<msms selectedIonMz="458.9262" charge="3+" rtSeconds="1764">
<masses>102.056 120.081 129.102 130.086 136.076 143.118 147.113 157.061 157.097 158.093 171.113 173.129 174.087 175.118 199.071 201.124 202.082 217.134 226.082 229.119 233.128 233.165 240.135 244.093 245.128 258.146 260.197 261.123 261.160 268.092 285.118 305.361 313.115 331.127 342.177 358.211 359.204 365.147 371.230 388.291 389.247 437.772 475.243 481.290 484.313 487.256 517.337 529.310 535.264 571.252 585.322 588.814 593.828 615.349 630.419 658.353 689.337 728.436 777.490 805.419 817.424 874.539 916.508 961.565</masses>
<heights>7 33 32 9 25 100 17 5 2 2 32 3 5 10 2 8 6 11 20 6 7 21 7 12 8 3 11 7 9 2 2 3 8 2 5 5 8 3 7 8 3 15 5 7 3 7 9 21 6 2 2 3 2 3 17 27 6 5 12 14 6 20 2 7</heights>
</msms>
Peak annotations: y1 +K (147.113); y2 +L (260.197); y3 +K (388.291); y4 +E (517.337); y5 +L (630.419); y6 +F (777.490); y6 2+ (389.247); y7 +P (874.539); y7 2+ (437.772); y8 +S (961.565); y8 2+ (481.290); b2 +AV (171.113); y1-H2O (129.102); y1-NH3 (130.086); y9-H2O 2+ (529.310); y10-H2O 2+ (593.828); a2 (143.118); int. NS-CO (174.087); int. VE-CO (201.124); int. NS (202.082); int. PF-CO (217.134); int. EN-H2O (226.082); int. VE (229.119); int. FL-CO (233.165); int. EK-H2O (240.135); int. EN (244.093); int. PF (245.128); int. EK (258.146); int. FL (261.160); int. ENS-H2O (313.115); int. ENS (331.127); int. PFL (358.211); int. LEK (371.230); int. LEKL (484.313); int. PFLE (487.256); int. PFLEK (615.349); int. PFLEKL (728.436); imm. E (102.056); imm. F (120.081)
Matches:
1. AVENSPFLEKLK (firm, 99%)
Calculated mass: 1373.7555 Da | Share of listed intensity explained: 77% | Bond coverage: 9 of 11 | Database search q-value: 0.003 | Measured neutral mass: 1373.757 Da | Order not shown by the fragments: A1-V2, E3-N4

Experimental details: Sample details: organism: Mesotaenium endlicherianum; medium: Woods Hole medium; time: 23 days growth; setting: 22 °C, 70-80 µmol photons m-2 s-1. The peptides come from proteins digested with trypsin. Which instrument and fragmentation? Q Exactive HF and HCD.